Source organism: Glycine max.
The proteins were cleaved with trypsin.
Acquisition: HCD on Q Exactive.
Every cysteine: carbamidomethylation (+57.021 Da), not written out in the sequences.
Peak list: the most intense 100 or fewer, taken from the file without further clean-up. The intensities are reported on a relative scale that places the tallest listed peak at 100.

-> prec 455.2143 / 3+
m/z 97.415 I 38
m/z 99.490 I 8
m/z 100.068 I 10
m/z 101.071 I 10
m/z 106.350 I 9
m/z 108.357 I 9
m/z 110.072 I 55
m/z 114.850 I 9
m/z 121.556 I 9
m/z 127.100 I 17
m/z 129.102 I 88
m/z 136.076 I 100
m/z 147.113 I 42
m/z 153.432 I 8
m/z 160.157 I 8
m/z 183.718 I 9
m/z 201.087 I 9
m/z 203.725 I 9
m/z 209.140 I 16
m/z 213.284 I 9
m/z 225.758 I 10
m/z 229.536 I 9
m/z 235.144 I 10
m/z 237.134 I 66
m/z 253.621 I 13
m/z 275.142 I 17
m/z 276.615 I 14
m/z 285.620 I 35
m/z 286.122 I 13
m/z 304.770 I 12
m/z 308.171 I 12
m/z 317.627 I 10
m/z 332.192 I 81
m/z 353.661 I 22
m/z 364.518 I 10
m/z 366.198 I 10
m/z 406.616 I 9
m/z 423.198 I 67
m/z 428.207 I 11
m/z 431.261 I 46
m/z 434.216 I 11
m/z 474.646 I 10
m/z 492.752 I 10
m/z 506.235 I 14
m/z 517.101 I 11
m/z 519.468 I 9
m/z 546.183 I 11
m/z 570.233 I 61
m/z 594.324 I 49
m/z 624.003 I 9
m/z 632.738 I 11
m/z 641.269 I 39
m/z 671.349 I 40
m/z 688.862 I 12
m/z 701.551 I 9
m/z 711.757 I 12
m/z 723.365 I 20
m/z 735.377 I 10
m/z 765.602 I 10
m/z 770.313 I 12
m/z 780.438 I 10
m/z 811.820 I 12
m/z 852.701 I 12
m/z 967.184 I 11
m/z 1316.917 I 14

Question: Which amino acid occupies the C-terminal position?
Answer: Lysine, K.

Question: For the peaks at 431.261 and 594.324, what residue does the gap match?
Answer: The spacing of 163.063 matches tyrosine (Y), whose residue mass is 163.063.

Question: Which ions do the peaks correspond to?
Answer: 101.071 -> Imm-Q | 110.072 -> Imm-H | 129.102 -> y1-H2O | 136.076 -> Imm-Y | 147.113 -> y1 | 201.087 -> int(AE) | 209.140 -> a2 | 237.134 -> b2 | 276.615 -> b5-H2O^2 | 285.620 -> b5^2 | 286.122 -> b5^2 isotope | 308.171 -> b3 | 332.192 -> y3 | 423.198 -> b4 | 431.261 -> y4 | 506.235 -> b5-CH4SO | 570.233 -> b5 | 594.324 -> y5 | 641.269 -> b6 | 723.365 -> y6 | 770.313 -> b7

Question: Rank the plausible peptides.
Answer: HVADM[Oxidation]AEYVGQK
Match confidence: firm
Could also be: n/a

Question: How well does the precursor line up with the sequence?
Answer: m/z (calc) = 455.2152; error = -2.0 ppm.

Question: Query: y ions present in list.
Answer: y1, y3, y4, y5 and y6.